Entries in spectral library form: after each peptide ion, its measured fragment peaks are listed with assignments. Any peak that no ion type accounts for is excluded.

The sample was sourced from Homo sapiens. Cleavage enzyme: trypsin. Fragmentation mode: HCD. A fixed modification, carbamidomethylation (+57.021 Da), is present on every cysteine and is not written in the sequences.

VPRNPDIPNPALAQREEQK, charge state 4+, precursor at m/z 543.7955
679.352, 100 (b6)
212.103, 47 (int(NP))
792.436, 29 (b7)
580.284, 26 (int(PRNPD))
169.097, 17 (int(PA))
888.451, 17 (y7)
1169.628, 15 (y10)
184.108, 14 (int(NP-CO))
1001.540, 13 (y8)
672.333, 12 (y5-NH3)
585.319, 10 (y10²⁺)
820.460, 8 (b15²⁺)
258.143, 8 (y2-NH3)
467.274, 7 (b4)
282.181, 6 (int(PAL))
690.865, 6 (y12²⁺)
275.171, 6 (y2)
817.410, 6 (y6)
157.133, 5 (int(AL-CO))
197.128, 5 (b2)
1072.555, 5 (y9)
340.179, 5 (b6²⁺)
185.128, 5 (int(AL))
169.133, 5 (a2)
483.230, 5 (int(RNPD))
689.352, 5 (y5)
353.225, 4 (b3)
257.161, 4 (y2-H2O)
871.432, 3 (y7-NH3)
213.086, 2 (int(PD))
1003.518, 2 (b9)
Estimated confidence: 99%

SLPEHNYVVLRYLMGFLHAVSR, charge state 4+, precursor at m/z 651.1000
601.321, 100 (y20⁴⁺ M+1)
601.070, 65 (y20⁴⁺)
173.128, 48 (a2)
432.256, 33 (y4)
725.726, 28 (y18³⁺)
801.092, 27 (y20³⁺)
110.072, 25 (H immonium)
569.315, 23 (y5)
1019.557, 21 (y17²⁺)
285.161, 20 (y5²⁺)
962.533, 12 (y16²⁺)
881.003, 10 (y15²⁺)
361.219, 9 (y3)
831.468, 7 (y14²⁺)
199.108, 7 (int(PE-CO))
227.102, 7 (int(PE))
1017.531, 7 (y9)
120.081, 7 (F immonium)
680.039, 7 (y17³⁺)
201.123, 6 (b2)
886.488, 6 (y8)
1088.086, 5 (y18²⁺)
364.162, 5 (int(PEH))
682.398, 5 (y6)
960.495, 5 (b16²⁺)
887.469, 4 (b15²⁺ M+1)
768.744, 4 (y19³⁺)
252.109, 4 (int(HN))
175.119, 4 (y1)
781.934, 4 (y13²⁺)
886.961, 3 (b15²⁺)
641.264, 3 (int(PEHNY))
642.024, 3 (y16³⁺)
267.108, 3 (int(EH))
249.098, 3 (int(EH-H2O))
1152.607, 2 (b10)
Estimated confidence: 99%